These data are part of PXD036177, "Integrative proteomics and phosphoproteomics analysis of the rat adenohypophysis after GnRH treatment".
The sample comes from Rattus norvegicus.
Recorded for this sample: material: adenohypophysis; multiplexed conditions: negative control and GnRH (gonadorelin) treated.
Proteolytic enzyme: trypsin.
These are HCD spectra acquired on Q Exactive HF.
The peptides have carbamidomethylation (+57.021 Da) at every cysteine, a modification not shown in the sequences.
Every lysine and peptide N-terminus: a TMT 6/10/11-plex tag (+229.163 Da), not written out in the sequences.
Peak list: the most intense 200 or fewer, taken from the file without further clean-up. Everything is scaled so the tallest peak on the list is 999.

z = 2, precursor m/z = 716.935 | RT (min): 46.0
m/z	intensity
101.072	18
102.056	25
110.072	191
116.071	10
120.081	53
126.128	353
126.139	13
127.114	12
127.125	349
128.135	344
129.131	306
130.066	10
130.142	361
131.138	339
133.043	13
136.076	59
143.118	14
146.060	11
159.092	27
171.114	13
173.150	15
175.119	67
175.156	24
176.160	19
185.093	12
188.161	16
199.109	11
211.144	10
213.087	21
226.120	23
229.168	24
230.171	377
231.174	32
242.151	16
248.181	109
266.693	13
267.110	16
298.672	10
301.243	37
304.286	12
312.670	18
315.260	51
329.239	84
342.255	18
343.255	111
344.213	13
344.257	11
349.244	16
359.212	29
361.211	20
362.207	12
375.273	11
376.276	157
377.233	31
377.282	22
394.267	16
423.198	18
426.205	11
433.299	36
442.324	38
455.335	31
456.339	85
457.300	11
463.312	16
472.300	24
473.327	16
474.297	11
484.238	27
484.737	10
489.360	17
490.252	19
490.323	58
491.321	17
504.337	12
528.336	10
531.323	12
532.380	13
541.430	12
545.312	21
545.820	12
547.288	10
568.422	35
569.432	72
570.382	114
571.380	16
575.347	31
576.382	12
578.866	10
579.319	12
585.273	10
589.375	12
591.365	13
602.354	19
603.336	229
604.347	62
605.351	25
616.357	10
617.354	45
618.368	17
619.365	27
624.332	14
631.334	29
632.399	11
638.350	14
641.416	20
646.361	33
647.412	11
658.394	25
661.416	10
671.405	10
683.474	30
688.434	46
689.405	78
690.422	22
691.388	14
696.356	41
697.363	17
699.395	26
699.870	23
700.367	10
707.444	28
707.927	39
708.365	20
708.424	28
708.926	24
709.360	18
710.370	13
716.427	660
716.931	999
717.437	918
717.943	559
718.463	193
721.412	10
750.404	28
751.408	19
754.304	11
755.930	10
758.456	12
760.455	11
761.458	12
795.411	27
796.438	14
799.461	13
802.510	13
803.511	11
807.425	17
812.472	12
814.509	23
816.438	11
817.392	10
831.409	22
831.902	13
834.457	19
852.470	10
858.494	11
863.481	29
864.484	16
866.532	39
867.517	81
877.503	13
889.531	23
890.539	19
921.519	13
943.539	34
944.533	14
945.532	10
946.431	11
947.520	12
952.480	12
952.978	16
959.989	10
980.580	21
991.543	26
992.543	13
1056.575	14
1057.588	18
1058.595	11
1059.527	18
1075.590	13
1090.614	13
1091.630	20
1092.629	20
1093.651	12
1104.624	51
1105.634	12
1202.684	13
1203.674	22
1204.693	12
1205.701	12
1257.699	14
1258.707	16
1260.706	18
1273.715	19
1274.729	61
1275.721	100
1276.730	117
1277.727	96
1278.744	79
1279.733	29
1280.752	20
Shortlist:
1. VLQLMENK (confidence 99%)
Formula: C58[13C]8H115N13[15N]2O17S; Theoretical neutral mass: 1431.8525 Da; Share of listed intensity explained: 55%; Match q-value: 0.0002; Protein match: Slit guidance ligand 2 (Slit2, A0A8I6A6K5); Species: Rattus norvegicus; Neutral mass: 1431.855 Da; Order taken from the database: none
Interpreted peaks:
* 376.276 = y1+
* 490.323 = y2+
* 619.365 = y3+
* 750.404 = y4+
* 863.481 = y5+
* 991.543 = y6+
* 1104.624 = y7+
* 329.239 = b1+
* 442.324 = b2+
* 570.382 = b3+
* 683.474 = b4+
* 814.509 = b5+
* 943.539 = b6+
* 1057.588 = b7+
* 301.243 = a1+
* 707.927 = precursor-H2O++
* 716.931 = precursor++
* 101.072 = imm(Q)
* 102.056 = imm(E)
* 230.171 = whole tag
* 126.128 = tag reporter
* 127.125 = tag reporter
* 128.135 = tag reporter
* 129.131 = tag reporter
* 130.142 = tag reporter
* 131.138 = tag reporter
* 231.174 = whole tag isotope
* 377.282 = y1+ isotope
* 571.380 = b3+ isotope
* 708.424 = precursor-H2O++ isotope
* 708.926 = precursor-H2O++ 2nd isotope
* 717.437 = precursor++ isotope
* 717.943 = precursor++ 2nd isotope
* 751.408 = y4+ isotope
* 864.484 = y5+ isotope
* 992.543 = y6+ isotope
* 1058.595 = b7+ isotope
* 1105.634 = y7+ isotope